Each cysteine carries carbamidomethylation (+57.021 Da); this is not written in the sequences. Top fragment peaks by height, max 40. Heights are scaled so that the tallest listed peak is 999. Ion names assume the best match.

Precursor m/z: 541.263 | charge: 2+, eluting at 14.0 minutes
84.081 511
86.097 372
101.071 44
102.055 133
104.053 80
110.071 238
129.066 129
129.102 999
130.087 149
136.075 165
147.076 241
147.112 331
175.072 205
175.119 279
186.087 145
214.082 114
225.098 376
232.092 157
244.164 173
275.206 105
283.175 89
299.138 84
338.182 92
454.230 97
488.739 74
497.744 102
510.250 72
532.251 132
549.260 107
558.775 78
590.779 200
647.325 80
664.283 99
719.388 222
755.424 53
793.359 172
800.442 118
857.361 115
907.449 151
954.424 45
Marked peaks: 147.112 [y1]; 719.388 [y6]; 907.449 [y8]; 454.230 [y8²⁺]; 497.744 [y9²⁺]; 175.072 [b2]; 232.092 [b3]; 129.102 [y1-H2O]; 130.087 [y1-NH3]; 488.739 [y9-H2O²⁺]; 214.082 [b3-H2O]; 147.076 [a2]; 532.251 [precursor-H2O²⁺]; 84.081 [imm K-NH3]; 86.097 [imm L/I]; 102.055 [imm E]; 104.053 [imm M]
Candidate peptides: {"SSGMSEDKLK": "98%"}
Intensity explained: 57%
Bond coverage: 5 of 9
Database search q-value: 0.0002
From protein: Ketoreductase domain-containing protein (A0A7M7LJY3)
Protein positions: 191-200
Species: Nasonia vitripennis
Measured neutral mass: 1080.511 Da
Residues the ladder does not order: S5-L9

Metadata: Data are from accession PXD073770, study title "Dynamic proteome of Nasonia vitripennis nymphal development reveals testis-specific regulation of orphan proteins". The sample was obtained from Nasonia vitripennis. The enzyme used for digestion was trypsin. Mass spectrometer used: Q Exactive HF.